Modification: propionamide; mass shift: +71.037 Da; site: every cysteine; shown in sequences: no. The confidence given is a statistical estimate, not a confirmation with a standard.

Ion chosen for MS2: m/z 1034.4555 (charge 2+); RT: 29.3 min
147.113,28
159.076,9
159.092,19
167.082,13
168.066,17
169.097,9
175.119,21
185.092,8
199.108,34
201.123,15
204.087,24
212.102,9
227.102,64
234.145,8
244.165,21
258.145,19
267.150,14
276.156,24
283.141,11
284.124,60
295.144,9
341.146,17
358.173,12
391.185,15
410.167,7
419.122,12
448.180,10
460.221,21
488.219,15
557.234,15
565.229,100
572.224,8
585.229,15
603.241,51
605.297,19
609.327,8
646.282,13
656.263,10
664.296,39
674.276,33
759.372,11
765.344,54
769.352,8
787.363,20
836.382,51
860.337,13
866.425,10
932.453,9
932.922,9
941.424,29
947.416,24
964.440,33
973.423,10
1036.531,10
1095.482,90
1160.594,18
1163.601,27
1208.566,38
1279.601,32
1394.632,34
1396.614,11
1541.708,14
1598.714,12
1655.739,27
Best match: DAPEGGFDAIMQATVCDEK
Estimated probability: 0.99
Other possibilities: none
Modifications: only the fixed ones
Molecular formula: C86H134N22O33S2
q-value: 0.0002
Protein: Integrin beta-3 (ITGB3, P05106)
Residues: 243-261
Organism: Homo sapiens
Neutral mass: 2066.896 Da
Order taken from the database: D1-A2
Assignments:
147.113,28 y1
159.076,9 a2
159.092,19 unassigned
167.082,13 unassigned
168.066,17 unassigned
169.097,9 int AP
175.119,21 unassigned
185.092,8 unassigned
199.108,34 int PE-CO
201.123,15 int TV
204.087,24 unassigned
212.102,9 unassigned
227.102,64 int PE
234.145,8 unassigned
244.165,21 unassigned
258.145,19 y2-H2O
267.150,14 unassigned
276.156,24 y2
283.141,11 unassigned
284.124,60 b3
295.144,9 unassigned
341.146,17 int PEGG
358.173,12 unassigned
391.185,15 y3
410.167,7 unassigned
419.122,12 int CDE
448.180,10 unassigned
460.221,21 unassigned
488.219,15 unassigned
557.234,15 unassigned
565.229,100 y4
572.224,8 unassigned
585.229,15 unassigned
603.241,51 int PEGGFD
605.297,19 unassigned
609.327,8 unassigned
646.282,13 y5-H2O
656.263,10 b7-H2O
664.296,39 y5
674.276,33 b7
759.372,11 unassigned
765.344,54 y6
769.352,8 unassigned
787.363,20 unassigned
836.382,51 y7
860.337,13 b9
866.425,10 unassigned
932.453,9 unassigned
932.922,9 unassigned
941.424,29 y17++
947.416,24 y8-NH3
964.440,33 y8
973.423,10 b10
1036.531,10 unassigned
1095.482,90 y9
1160.594,18 unassigned
1163.601,27 unassigned
1208.566,38 y10
1279.601,32 y11
1394.632,34 y12
1396.614,11 unassigned
1541.708,14 y13
1598.714,12 y14
1655.739,27 y15

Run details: Origin (species): Homo sapiens. Conditions of this sample: material: cerebral thrombus; clinical group: acute ischemic stroke with large vessel occlusion; treatment: mechanical thrombectomy; extract: gel portion 130-40 kDa, in-gel tryptic digest. The protein sample was treated with trypsin for digestion. Instrument: Q Exactive; fragmentation: HCD.